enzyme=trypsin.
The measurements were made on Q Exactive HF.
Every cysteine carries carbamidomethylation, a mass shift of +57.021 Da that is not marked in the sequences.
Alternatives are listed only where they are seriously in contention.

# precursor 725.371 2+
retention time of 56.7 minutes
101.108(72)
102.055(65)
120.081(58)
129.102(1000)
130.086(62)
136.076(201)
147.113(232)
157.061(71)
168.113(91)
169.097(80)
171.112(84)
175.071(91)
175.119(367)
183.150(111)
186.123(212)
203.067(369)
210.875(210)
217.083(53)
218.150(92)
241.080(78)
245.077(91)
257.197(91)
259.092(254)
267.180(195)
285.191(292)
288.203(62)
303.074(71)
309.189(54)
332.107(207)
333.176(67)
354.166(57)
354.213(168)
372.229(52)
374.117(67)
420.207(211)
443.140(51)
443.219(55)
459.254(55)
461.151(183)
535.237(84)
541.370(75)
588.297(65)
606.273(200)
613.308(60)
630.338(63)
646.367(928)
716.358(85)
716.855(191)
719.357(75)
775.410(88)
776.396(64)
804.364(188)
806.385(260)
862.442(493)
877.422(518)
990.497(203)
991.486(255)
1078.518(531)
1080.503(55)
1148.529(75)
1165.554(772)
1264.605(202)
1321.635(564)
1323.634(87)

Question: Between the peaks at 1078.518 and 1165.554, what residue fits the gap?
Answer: The gap amounts to 87.036; the matching residue is serine (S) at residue mass 87.032.

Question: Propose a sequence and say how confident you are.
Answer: KGVSSESEPFNLR
How sure: 99%

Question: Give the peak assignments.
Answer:
- 175.119: y1
- 288.203: y2
- 646.367: y5
- 775.410: y6
- 862.442: y7
- 991.486: y8
- 1078.518: y9
- 1165.554: y10
- 1264.605: y11
- 1321.635: y12
- 186.123: b2
- 285.191: b3
- 372.229: b4
- 459.254: b5
- 588.297: b6
- 804.364: b8
- 1148.529: y10-NH3
- 168.113: b2-H2O
- 169.097: b2-NH3
- 267.180: b3-H2O
- 354.213: b4-H2O
- 101.108: a1
- 257.197: a3
- 716.358: precursor-H2O++
- 716.855: precursor-NH3++
- 157.061: int. SS-H2O
- 175.071: int. SS
- 217.083: int. SE
- 102.055: immonium E
- 120.081: immonium F